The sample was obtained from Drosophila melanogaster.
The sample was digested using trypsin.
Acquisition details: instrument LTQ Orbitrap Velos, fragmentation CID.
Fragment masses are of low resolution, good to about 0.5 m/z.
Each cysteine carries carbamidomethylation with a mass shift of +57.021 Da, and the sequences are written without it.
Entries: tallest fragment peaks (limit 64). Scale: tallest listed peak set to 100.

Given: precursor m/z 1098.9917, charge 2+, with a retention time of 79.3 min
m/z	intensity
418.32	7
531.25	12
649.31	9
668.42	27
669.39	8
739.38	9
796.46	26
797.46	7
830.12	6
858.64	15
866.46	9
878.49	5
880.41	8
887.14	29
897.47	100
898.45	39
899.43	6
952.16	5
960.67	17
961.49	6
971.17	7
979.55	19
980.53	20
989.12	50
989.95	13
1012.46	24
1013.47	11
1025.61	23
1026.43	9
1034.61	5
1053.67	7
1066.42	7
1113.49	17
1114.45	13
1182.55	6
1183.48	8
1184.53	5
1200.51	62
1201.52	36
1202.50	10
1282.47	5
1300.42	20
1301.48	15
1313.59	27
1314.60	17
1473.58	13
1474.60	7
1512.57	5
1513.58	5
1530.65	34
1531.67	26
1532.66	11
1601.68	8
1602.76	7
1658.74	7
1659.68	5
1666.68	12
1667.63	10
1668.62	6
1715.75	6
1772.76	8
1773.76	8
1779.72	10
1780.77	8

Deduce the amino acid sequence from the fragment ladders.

At charge 2+, a precursor m/z of 1098.9917 gives a neutral mass of 2195.969 Da.

y ladder from the C-terminus, baseline water + proton = 19.018:
y(n) 418.32: +399.30 = a stretch of undetermined residues
y(n) 531.25: +112.93 = L/I
y(n) 668.42: +137.17 = H
y(n) 739.38: +70.96 = A
y(n) 796.46: +57.08 = G
y(n) 897.47: +101.01 = T
y(n) 1012.46: +114.99 = D
y(n) 1113.49: +101.03 = T
y(n) 1200.51: +87.02 = S
y(n) 1313.59: +113.08 = L/I
y(n) 1473.58: +159.99 = C(+57.02)
y(n) 1530.65: +57.07 = G
y(n) 1601.68: +71.03 = A
y(n) 1658.74: +57.06 = G
y(n) 1715.75: +57.01 = G
y(n) 1772.76: +57.01 = G
Gap between the last y ion and the whole peptide (MH+): 424.22 = a stretch of undetermined residues

Beginning at a proton (1.007), read the b ions from the N-terminus:
b(n) 1300.42: +1299.41 = a stretch of undetermined residues
b(n) 1666.68: +366.26 = a stretch of undetermined residues
b(n) 1779.72: +113.04 = L/I
How far from the last b ion to MH+ minus water? 399.25 = a stretch of undetermined residues

These singly charged ions give only part of the sequence: [gap 424.22]GGGAGCLSTDTGAHL[gap 399.30]. L stands for leucine or isoleucine, which have the same mass.

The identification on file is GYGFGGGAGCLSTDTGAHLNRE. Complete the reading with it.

GYGF weighs 424.175, for the gap of 424.22.
NRE weighs 399.187, for the gap of 399.30.
Peptide mass: 2195.965 Da (calculated).

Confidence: 0.99
Fragment assignments: 897.47 [y8], 1200.51 [y11], 989.12 [y20^2], 898.45 [y8 isotope], 1201.52 [y11 isotope], 1530.65 [y14], 887.14 [y18^2], 668.42 [y5], 1313.59 [y12], 796.46 [y7], 1531.67 [y14 isotope], 1012.46 [y9], 1025.61 [b21^2], 1300.42 [b14], 1314.60 [y12 isotope], 1113.49 [y10], 960.67 [y19^2], 858.64 [y17^2], 1301.48 [b14 isotope], 1114.45 [y10 isotope], 1473.58 [y13], 531.25 [y4], 1666.68 [b18], 1013.47 [y9 isotope], 1667.63 [b18 isotope], 1779.72 [b19], 649.31 [b8-H2O], 739.38 [y6], 1772.76 [y18], 669.39 [y5 isotope], 880.41 [y8-NH3], 1601.68 [y15], 1773.76 [y18 isotope], 1780.77 [b19 isotope], 1183.48 [y11-NH3], 1474.60 [y13 isotope], 1658.74 [y16], 1066.42 [b12-H2O], 797.46 [y7 isotope], 1602.76 [y15 isotope], 418.32 [y3], 1182.55 [y11-H2O], 830.12 [y16^2], 1715.75 [y17], 1282.47 [b14-H2O], 1659.68 [y16 isotope], 1184.53 [y11-NH3 isotope]